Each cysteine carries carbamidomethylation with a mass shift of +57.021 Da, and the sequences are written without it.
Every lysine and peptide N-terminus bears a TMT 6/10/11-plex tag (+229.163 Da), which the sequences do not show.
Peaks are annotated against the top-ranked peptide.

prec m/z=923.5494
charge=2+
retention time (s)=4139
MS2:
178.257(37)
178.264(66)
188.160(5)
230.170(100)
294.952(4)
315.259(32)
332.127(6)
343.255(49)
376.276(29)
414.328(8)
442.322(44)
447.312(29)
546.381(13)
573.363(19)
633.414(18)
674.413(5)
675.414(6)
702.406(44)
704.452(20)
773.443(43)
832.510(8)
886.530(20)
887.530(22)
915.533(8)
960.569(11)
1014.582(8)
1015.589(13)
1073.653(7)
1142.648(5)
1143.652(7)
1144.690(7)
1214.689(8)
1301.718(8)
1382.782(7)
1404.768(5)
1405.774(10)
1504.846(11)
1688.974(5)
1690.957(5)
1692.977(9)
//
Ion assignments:
mz,ion
230.170,cleaved tag
315.259,a1
332.127,int MEA
343.255,b1
376.276,y1
414.328,a2
442.322,b2
447.312,y2
546.381,y3
573.363,b3
633.414,y4
674.413,a4
702.406,b4
704.452,y5
773.443,b5
832.510,y6
886.530,b6
887.530,b6+i
960.569,y7
1014.582,b7
1073.653,y8
1142.648,b8
1143.652,b8+i
1144.690,y9
1404.768,y11
Matches:
* IVMEAIQQASVAK (prob. 99%)
PTMs: only the fixed ones
Precursor mass error: +2.3 ppm
Bond coverage: 12 of 12
Residues whose order the peaks leave open: none

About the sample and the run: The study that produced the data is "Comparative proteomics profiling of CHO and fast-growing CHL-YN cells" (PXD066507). The sample is from Cricetulus griseus. Recorded for this sample: tmt channels: CHO-K1-IgG cells, CHL-YN-IgG cells, lung tissue (triplicates); fraction: 23. Peptides were produced with trypsin as the protease. Acquisition details: instrument Orbitrap Fusion Lumos, fragmentation HCD.